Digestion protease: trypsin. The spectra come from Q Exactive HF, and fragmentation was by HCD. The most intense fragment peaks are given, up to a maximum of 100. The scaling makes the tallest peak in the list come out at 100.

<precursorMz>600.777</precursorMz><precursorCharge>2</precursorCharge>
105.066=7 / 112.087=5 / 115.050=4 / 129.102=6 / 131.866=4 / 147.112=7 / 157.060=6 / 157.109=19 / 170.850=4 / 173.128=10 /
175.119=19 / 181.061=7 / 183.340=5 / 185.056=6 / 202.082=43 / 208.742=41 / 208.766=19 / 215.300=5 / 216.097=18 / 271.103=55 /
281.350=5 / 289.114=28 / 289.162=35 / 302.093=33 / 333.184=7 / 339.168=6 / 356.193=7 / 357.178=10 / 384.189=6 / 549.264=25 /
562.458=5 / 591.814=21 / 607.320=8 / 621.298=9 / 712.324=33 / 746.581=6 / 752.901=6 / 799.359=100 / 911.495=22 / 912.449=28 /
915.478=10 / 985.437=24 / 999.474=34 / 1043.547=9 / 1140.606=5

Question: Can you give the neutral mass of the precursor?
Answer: Computed: 1199.539 Da. Method: (m/z − 1.00728) × 2.

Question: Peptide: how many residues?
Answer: 11 residues.

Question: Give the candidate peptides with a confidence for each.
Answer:
  SNSISYSETGR: very high, 99%

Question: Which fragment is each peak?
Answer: 175.119 (y1 +R), 333.184 (y3 +TG), 549.264 (y5 +SE), 712.324 (y6 +Y), 799.359 (y7 +S), 912.449 (y8 +I), 999.474 (y9 +S), 202.082 (b2 +SN), 289.114 (b3 +S), 157.109 (y1-H2O), 185.056 (b2-NH3), 271.103 (b3-H2O), 384.189 (b4-H2O), 112.087 (Imm-R-NH3)

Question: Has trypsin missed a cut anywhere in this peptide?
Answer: Zero.

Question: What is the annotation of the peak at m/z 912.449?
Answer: The signal at m/z 912.449 corresponds to y8, namely the last 8 residues (ISYSETGR), charge 1+.

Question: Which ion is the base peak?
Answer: m/z 799.359 corresponds to y7, i.e. the last 7 residues (SYSETGR), charge 1+.